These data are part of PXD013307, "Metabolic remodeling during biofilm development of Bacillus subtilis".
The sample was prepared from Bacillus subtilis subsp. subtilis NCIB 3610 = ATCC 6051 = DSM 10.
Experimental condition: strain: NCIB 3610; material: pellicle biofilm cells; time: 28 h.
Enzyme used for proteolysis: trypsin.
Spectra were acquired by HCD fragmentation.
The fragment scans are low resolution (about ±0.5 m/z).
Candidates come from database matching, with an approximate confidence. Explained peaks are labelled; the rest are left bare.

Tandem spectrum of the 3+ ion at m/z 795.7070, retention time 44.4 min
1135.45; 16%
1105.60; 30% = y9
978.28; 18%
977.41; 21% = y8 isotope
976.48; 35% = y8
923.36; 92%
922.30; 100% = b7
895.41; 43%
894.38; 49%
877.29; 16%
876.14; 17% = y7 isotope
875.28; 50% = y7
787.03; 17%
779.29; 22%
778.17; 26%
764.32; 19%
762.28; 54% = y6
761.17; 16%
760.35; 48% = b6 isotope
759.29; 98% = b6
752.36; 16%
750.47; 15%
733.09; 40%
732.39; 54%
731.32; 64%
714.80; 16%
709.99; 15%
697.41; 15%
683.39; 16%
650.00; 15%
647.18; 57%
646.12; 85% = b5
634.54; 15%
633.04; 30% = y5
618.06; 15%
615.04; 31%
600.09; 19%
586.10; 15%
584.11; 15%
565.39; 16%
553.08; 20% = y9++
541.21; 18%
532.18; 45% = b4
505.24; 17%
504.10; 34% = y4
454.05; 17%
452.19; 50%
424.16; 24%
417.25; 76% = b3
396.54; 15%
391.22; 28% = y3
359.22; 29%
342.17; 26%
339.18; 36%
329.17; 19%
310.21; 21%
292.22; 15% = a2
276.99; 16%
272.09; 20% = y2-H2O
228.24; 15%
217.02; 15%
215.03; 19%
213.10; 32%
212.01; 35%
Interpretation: RYPDNIYPNM(ox)ETLEELTDR
Certainty: very strong, 99%
Elemental formula: C102H157N27O37S
Monoisotopic mass: 2384.0954 Da
Precursor error: +1.6 ppm
Matched intensity: 40%
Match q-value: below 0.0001
Protein: Uncharacterized phosphatase PhoE (phoE, O07617)
Organism: Bacillus subtilis
Neutral mass: 2384.099 Da